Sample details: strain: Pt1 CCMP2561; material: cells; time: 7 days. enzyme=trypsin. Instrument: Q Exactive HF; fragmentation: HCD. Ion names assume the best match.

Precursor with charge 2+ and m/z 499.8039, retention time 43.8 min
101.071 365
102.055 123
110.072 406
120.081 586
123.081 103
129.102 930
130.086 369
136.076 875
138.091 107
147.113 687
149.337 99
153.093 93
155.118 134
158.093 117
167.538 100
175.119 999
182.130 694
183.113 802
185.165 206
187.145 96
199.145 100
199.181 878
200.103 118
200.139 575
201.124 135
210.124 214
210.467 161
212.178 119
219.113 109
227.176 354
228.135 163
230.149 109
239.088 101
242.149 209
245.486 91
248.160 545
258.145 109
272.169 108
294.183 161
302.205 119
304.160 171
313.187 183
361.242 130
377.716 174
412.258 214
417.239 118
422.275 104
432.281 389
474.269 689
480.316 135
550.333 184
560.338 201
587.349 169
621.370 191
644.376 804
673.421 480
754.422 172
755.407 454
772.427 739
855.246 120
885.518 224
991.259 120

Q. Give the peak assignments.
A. y1 175.119, a2 199.181, y6 644.376, y7 772.427, y4 474.269, y7-NH3 755.407, immonium Q 101.071, b2 227.176, y8 885.518, b4 412.258, y7-H2O^2 377.716, y7-H2O 754.422, y2 304.160, y5 587.349, y5^2 294.183, immonium E 102.055, y3 417.239, y1-NH3 158.093

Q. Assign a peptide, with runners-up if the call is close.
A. ILQGIGIER
Chance of being right: 99%
Likely also present: QVVLQALTK (2+), giving y1 147.113, b2 228.135, y2 248.160, y3 361.242, y4 432.281, y5 560.338, y6 673.421